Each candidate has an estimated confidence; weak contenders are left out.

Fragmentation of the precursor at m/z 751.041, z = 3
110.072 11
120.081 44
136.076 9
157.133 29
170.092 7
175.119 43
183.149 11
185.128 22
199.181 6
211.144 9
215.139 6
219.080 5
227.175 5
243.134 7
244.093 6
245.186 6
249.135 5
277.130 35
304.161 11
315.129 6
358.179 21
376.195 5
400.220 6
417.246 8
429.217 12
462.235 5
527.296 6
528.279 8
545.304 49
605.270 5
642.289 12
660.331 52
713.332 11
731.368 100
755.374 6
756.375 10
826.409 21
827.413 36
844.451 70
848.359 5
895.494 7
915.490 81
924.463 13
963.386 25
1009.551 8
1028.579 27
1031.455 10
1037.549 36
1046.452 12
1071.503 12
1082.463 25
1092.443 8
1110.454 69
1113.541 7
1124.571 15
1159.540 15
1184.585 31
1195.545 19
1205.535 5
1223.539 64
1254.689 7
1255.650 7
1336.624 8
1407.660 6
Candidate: GM(ox)YLHTEDFLLAIADQLER
ID confidence: 0.95
Modifications: oxidation on M2 | Formula: C100H155N25O32S | Explained intensity: 70% | Backbone bonds with an ion: 12 of 18 | Measured neutral mass: 2250.101 Da
Fragment ions: 731.368 = y6, 915.490 = y8, 844.451 = y7, 1110.454 = b9, 1223.539 = b10, 660.331 = y5, 545.304 = y4, 120.081 = Imm-F, 175.119 = y1, 157.133 = internal LA-CO, 1028.579 = y9, 963.386 = b8, 1082.463 = a9, 185.128 = internal LA, 1195.545 = a10, 1159.540 = b10-CH4SO, 1046.452 = b9-CH4SO, 304.161 = y2, 110.072 = Imm-H, 136.076 = Imm-Y, 528.279 = y4-NH3, 417.246 = y3, 1336.624 = b11, 1092.443 = b9-H2O, 243.134 = internal LE, 215.139 = internal LE-CO, 244.093 = internal DQ, 400.220 = y3-NH3, 315.129 = internal ADQ, 199.181 = internal LL-CO, 1407.660 = b12, 527.296 = y4-H2O, 848.359 = b7, 227.175 = internal LL, 1205.535 = b10-H2O

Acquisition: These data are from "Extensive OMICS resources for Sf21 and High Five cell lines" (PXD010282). The study covers Spodoptera frugiperda and Trichoplusia ni. Recorded for this sample: strain: Sf21; material: cells; extract: tryptic peptides, high pH reversed-phase prefractionated; method: MaxQuant Andromeda peak list, HCD FTMS. Cleaved with trypsin. Processing: isotope clusters collapsed and converted to charge 1; other peaks left as measured.